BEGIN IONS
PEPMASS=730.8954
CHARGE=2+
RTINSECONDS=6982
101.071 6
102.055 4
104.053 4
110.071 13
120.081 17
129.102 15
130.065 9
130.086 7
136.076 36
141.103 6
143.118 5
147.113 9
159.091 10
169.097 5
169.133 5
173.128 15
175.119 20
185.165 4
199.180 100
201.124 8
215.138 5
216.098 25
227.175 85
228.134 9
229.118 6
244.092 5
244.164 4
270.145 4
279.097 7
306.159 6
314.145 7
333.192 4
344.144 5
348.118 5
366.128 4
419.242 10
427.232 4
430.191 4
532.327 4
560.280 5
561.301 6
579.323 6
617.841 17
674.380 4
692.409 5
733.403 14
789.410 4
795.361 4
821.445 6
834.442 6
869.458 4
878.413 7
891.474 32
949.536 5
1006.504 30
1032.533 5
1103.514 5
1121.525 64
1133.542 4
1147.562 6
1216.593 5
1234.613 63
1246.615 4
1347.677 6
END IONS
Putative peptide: ILLDDGTSNILMR
Confidence: 0.99
Formula: C62H109N17O21S
Precursor mass error: +4.0 ppm
Observed mass: 1459.776 Da
Residues whose order the peaks leave open: S8-N9
Identified fragments:
175.119  y1+
306.159  y2+
419.242  y3+
532.327  y4+
733.403  y6+
834.442  y7+
891.474  y8+
1006.504  y9+
1121.525  y10+
1234.613  y11+
1347.677  y12+
227.175  b2+
1103.514  y10-H2O+
1216.593  y11-H2O+
199.180  a2+
201.124  internal LD-CO
228.134  internal NI
229.118  internal LD
344.144  internal LDD
104.053  immonium M

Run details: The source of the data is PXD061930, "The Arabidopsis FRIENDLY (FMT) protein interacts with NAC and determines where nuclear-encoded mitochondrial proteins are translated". The material is from Arabidopsis thaliana. Sample details: material: seedlings; time: 8 days growth, 6 h biotin labelling; medium: liquid medium; extract: streptavidin-purified biotinylated proteins, on-bead trypsin digest. The protease here was trypsin. Acquired on Q Exactive Plus.